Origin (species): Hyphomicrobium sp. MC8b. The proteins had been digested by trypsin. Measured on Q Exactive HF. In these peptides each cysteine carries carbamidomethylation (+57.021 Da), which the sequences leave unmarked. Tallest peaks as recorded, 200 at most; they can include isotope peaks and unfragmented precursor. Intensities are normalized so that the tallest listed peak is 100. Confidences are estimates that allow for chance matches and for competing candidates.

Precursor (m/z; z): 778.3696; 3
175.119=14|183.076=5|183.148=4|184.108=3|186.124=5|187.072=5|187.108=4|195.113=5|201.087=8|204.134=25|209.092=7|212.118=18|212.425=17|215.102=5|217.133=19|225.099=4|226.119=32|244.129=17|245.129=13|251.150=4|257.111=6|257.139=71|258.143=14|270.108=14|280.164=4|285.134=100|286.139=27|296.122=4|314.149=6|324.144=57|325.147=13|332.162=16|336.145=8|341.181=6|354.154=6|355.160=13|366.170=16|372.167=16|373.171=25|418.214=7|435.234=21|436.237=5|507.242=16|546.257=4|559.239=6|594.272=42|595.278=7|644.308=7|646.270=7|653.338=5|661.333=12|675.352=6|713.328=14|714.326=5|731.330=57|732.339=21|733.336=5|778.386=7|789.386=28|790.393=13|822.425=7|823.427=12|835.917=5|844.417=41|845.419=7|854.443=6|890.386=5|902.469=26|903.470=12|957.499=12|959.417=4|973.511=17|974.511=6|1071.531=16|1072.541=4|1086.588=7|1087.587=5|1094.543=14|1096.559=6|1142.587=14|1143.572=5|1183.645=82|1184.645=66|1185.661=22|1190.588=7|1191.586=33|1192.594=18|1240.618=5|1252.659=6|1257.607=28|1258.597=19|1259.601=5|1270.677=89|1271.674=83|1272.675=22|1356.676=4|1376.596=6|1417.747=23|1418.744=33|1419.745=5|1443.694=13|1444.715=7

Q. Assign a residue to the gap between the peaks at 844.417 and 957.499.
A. The spacing comes out at 113.082. That corresponds to leucine or isoleucine (L/I), residue mass 113.084.

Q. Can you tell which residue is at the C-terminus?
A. Residue: lysine (K).

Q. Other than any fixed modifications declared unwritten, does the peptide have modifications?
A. Modifications to report: none.

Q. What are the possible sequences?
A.
1) DKEGESPFSVDANLLHSSSEGK (0.99)

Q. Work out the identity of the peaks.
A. 204.134 -> y2+; 507.242 -> y5+; 594.272 -> y6+; 731.330 -> y7+; 366.170 -> y7++; 844.417 -> y8+; 957.499 -> y9+; 1071.531 -> y10+; 1142.587 -> y11+; 1257.607 -> y12+; 1356.676 -> y13+; 1443.694 -> y14+; 244.129 -> b2+; 373.171 -> b3+; 559.239 -> b5+; 646.270 -> b6+; 372.167 -> b7++; 890.386 -> b8+; 1376.596 -> b13+; 186.124 -> y2-H2O+; 187.108 -> y2-NH3+; 713.328 -> y7-H2O+; 835.917 -> y16-NH3++; 226.119 -> b2-H2O+; 355.160 -> b3-H2O+; 959.417 -> b9-H2O+; 286.139 -> int. VDA; 314.149 -> int. SPF-H2O; 332.162 -> int. SPF; 546.257 -> int. PFSVD; 595.278 -> y6+ isotope; 714.326 -> y7-H2O+ isotope; 732.339 -> y7+ isotope; 733.336 -> y7+ 2nd isotope; 845.419 -> y8+ isotope; 1072.541 -> y10+ isotope
Looks chimeric with: HFSPLAIGAPEPYR, charge 2, m/z 777.91; its peaks: 175.119 -> y1+; 285.134 -> b2+; 435.234 -> y3+; 653.338 -> b6+; 661.333 -> y5+; 789.386 -> y7+; 902.469 -> y8+; 973.511 -> y9+; 1086.588 -> y10+; 1183.645 -> y11+; 1270.677 -> y12+; 1417.747 -> y13+